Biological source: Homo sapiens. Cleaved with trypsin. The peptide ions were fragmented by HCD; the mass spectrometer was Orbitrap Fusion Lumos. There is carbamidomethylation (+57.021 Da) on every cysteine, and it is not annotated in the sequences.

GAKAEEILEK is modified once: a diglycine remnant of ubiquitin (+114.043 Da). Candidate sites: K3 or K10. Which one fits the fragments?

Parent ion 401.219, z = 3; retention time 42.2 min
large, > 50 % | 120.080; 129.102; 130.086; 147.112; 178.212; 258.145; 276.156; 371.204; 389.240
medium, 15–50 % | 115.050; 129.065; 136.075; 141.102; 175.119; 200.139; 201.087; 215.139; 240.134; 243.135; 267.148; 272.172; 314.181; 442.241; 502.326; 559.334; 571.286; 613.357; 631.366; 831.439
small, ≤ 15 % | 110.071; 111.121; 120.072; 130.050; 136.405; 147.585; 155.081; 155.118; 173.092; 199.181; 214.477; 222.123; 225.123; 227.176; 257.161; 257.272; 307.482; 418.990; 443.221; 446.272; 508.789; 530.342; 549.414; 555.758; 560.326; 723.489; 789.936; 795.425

Modification site K3, peptide GAK[GG]AEEILEK. When tested against y1 at 147.112, y2 at 276.156 and y3 at 389.240, the placement at K3 holds and the placement at K10 does not.

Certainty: near certain, 99%
Fragment ions:
mz,ion
129.07,b2
129.10,y1-H2O
130.09,y1-NH3
147.11,y1
173.09,int AE-CO
199.18,int IL-CO
201.09,int AE
215.14,int EI-CO
225.12,int EI-H2O
227.18,int IL
243.14,int EI
258.15,y2-H2O
276.16,y2
314.18,int AK[GG]
371.20,b3
389.24,y3
442.24,b4
443.22,int K[GG]AE
502.33,y4
571.29,b5
613.36,y5-H2O
631.37,y5
831.44,y7